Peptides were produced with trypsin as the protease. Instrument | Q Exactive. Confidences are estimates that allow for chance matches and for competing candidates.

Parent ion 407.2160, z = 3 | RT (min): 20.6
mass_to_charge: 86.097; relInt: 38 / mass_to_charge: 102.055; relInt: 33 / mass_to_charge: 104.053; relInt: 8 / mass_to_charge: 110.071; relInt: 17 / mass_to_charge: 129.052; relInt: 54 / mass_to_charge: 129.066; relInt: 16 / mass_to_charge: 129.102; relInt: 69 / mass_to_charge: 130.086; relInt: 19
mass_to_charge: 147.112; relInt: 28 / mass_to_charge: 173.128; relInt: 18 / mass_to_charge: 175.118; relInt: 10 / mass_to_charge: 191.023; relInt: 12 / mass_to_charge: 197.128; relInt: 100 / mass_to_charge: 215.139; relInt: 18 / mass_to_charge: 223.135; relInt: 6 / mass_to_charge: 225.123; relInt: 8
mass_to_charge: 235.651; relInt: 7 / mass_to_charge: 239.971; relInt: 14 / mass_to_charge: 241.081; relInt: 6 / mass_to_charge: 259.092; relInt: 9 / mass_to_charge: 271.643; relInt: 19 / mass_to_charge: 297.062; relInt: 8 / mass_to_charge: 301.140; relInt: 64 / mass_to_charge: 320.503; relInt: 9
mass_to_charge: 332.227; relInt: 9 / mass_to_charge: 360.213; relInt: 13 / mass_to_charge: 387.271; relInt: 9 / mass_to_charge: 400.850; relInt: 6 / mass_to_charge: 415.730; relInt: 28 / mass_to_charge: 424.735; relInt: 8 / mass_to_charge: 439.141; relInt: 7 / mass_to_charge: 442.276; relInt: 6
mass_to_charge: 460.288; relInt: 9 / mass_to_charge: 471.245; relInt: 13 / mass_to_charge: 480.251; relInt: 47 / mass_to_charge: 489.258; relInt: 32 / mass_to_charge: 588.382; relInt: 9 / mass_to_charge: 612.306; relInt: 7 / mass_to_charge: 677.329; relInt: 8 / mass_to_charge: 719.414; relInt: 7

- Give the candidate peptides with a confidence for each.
  1) EIEEMKQGKK, almost certain, 99%

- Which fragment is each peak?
  86.097 = imm. L/I | 102.055 = a1 | 104.053 = imm. M | 129.102 = y1-H2O | 130.086 = y1-NH3 | 147.112 = y1 | 215.139 = a2 | 225.123 = b2-H2O | 332.227 = y3 | 360.213 = y6++ | 415.730 = y7-H2O++ | 424.735 = y7++ | 442.276 = y4-H2O | 460.288 = y4 | 480.251 = y8-H2O++ | 489.258 = y8++ | 588.382 = y5 | 719.414 = y6

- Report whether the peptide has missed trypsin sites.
  Cleavage was missed after K6 and K9, for a total of 2.